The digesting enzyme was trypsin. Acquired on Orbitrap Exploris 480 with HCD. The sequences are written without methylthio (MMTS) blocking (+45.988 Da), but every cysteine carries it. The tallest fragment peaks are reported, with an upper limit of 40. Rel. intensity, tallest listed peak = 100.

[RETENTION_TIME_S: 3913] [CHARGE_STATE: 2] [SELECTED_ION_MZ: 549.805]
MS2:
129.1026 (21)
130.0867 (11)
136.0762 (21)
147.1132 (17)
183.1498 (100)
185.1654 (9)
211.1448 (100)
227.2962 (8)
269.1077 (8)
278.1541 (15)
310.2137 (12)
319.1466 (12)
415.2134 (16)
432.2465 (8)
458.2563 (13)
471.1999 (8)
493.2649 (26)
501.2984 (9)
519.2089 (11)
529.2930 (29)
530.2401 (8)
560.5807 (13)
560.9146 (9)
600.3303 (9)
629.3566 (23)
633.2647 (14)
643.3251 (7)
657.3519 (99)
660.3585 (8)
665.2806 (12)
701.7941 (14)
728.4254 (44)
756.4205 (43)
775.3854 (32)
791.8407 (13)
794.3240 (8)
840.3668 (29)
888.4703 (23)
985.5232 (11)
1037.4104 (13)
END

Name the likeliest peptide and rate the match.
LPLDIDSPTK (99%)

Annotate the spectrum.
y1-H2O 129.10
y1-NH3 130.09
y1 147.11
a2 183.15
b2 211.14
y4 432.25
y9 2+ 493.26
y6-NH3 643.33
y6 660.36
y7 775.39
y8 888.47
y9 985.52

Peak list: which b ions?
b2.

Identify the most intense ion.
The peak at m/z 183.1498 is assigned to a2, which represents the first 2 residues (LP), charge 1+, minus CO.

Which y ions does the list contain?
y1, y4, y6, y7, y8 and y9.